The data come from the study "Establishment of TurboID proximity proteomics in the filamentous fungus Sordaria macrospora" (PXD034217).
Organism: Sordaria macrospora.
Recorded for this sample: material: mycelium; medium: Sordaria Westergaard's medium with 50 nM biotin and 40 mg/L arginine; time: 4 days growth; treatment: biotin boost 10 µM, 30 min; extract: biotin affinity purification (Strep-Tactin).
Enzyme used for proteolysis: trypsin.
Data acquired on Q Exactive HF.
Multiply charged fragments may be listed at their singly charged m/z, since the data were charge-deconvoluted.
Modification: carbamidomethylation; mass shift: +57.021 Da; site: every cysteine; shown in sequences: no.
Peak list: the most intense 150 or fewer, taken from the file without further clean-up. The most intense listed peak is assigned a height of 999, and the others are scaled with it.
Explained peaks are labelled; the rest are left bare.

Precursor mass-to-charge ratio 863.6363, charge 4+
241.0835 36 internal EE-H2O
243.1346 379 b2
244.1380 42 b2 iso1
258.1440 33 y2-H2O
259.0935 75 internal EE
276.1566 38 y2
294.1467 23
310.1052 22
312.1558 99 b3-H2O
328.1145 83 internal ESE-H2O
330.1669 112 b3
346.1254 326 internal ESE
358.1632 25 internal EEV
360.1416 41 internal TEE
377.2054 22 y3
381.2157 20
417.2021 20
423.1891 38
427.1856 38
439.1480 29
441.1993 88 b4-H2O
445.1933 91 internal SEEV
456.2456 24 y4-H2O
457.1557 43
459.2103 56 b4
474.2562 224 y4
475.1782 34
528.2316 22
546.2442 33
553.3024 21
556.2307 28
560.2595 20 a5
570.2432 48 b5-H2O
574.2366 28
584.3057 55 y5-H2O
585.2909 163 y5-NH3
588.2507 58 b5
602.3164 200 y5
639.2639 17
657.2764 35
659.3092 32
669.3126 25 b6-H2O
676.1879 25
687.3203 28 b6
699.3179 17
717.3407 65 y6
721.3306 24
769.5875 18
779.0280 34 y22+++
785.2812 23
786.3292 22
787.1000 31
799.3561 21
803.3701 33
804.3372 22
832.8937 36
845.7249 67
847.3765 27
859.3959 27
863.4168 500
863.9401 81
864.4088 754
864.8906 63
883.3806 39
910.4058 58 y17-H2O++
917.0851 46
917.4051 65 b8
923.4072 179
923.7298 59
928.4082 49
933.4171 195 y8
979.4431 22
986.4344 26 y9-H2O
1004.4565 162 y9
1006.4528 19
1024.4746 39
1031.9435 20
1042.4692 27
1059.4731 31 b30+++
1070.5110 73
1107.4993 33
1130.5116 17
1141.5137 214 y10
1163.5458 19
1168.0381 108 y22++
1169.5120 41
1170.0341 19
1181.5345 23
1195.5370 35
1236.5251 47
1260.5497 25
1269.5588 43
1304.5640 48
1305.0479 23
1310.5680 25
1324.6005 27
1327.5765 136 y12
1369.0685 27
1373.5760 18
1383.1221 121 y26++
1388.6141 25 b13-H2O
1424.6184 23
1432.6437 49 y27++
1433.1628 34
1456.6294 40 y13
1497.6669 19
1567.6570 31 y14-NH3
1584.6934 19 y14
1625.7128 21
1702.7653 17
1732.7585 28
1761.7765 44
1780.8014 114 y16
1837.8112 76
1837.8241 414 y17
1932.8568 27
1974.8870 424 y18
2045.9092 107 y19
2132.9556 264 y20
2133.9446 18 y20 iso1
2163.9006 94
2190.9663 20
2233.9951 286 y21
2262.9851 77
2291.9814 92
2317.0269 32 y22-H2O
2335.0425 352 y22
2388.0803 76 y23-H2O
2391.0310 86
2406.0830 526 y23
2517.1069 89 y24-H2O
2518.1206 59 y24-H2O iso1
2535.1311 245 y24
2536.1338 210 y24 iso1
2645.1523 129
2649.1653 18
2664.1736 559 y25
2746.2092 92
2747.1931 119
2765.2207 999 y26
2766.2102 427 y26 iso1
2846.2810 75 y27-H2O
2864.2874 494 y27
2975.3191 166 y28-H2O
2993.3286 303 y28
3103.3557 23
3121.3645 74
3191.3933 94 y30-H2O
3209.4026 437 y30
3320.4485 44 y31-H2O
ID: LESEEVTEEATTSAHGPVQEGEHASEDQPTEK
P(correct): 0.99
Competing matches: none
Formula: C141H219N39O62 | Mass error: -0.6 ppm | Matched intensity: 70% | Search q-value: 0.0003 | Residues the ladder does not order: L1-E2, P17-V18, G21-E22, S25-E26, E31-K32